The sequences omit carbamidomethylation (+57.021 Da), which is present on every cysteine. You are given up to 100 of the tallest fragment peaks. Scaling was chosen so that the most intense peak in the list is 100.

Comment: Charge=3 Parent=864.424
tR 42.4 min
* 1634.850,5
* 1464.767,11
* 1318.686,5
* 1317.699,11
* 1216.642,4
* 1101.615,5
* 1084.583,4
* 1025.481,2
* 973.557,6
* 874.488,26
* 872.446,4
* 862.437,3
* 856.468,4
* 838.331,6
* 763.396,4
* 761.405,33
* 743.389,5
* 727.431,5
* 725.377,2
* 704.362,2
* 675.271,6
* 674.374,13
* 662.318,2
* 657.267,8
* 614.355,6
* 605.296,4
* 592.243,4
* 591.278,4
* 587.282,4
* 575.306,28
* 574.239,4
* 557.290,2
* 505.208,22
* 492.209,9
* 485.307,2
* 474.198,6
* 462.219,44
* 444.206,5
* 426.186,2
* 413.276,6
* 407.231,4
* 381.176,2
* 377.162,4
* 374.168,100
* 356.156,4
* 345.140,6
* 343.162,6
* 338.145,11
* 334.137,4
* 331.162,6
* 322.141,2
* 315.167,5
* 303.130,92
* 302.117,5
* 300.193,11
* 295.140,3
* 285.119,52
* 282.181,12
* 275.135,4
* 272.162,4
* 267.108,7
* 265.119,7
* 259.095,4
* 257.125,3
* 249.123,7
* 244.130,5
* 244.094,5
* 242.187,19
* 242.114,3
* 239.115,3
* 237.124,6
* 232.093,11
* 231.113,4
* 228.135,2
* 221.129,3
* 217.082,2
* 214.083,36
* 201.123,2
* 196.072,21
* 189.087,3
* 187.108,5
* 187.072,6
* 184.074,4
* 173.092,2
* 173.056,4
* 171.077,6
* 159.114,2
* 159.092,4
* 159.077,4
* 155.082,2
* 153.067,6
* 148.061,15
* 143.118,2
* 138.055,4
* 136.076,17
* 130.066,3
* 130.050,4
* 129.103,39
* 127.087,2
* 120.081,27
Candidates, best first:
* (carb)-STAAMSTYTGIFTDQVLSVLKGEE (90%)
Mods: carbamylation on the N-terminus
Calculated mass: 2590.2472 Da
Bond coverage: 16 of 23
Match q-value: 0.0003
Protein: Apolipoprotein C-II (APOC2, P02655)
Position in protein: 78-101
Protein's organism: Homo sapiens
Residues the ladder does not order: S1-T2, T7-I11, K21-E23
Peak identities:
| m/z | ion |
|---|---|
| 120.081 | imm F |
| 130.050 | y(1)-H2O |
| 136.076 | imm Y |
| 148.061 | y(1) |
| 155.082 | internal TA-H2O |
| 159.077 | internal TG |
| 159.114 | internal SV-CO |
| 171.077 | internal ST-H2O |
| 173.092 | internal TA |
| 187.072 | internal GE |
| 187.108 | internal SV |
| 189.087 | internal ST |
| 201.123 | internal LS |
| 214.083 | b(2)-H2O |
| 217.082 | internal TD |
| 221.129 | internal FT-CO |
| 228.135 | internal QV |
| 231.113 | internal FT-H2O |
| 232.093 | b(2) |
| 237.124 | internal TY-CO |
| 242.187 | internal LK |
| 244.094 | internal DQ |
| 244.130 | internal TAA |
| 249.123 | internal FT |
| 259.095 | y(2)-H2O |
| 265.119 | internal TY |
| 272.162 | internal TGI |
| 275.135 | a(3) |
| 282.181 | internal VLS-H2O |
| 285.119 | b(3)-H2O |
| 300.193 | internal VLS |
| 303.130 | b(3) |
| 315.167 | internal KGE |
| 322.141 | internal YTG |
| 343.162 | internal DQV |
| 345.140 | internal TDQ |
| 356.156 | b(4)-H2O |
| 374.168 | b(4) |
| 413.276 | internal LSVL |
| 444.206 | y(4)-H2O |
| 462.219 | y(4) |
| 492.209 | internal FTDQ |
| 505.208 | b(5) |
| 557.290 | y(5)-H2O |
| 575.306 | y(5) |
| 592.243 | b(6) |
| 674.374 | y(6) |
| 675.271 | b(7)-H2O |
| 743.389 | y(7)-H2O |
| 761.405 | y(7) |
| 874.488 | y(8) |
| 973.557 | y(9) |
| 1084.583 | y(10)-NH3 |
| 1101.615 | y(10) |
| 1216.642 | y(11) |
| 1317.699 | y(12) |
| 1464.767 | y(13) |

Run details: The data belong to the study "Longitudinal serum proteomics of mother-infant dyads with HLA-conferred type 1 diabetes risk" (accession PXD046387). The material is from Homo sapiens. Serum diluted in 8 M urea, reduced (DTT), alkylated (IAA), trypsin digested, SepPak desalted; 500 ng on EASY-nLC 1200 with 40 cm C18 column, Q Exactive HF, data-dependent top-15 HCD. Experimental condition: material: serum; clinical group: HLA-conferred type 1 diabetes risk. Digestion enzyme: trypsin. For these measurements the instrument was Q Exactive HF and fragmentation was done by HCD.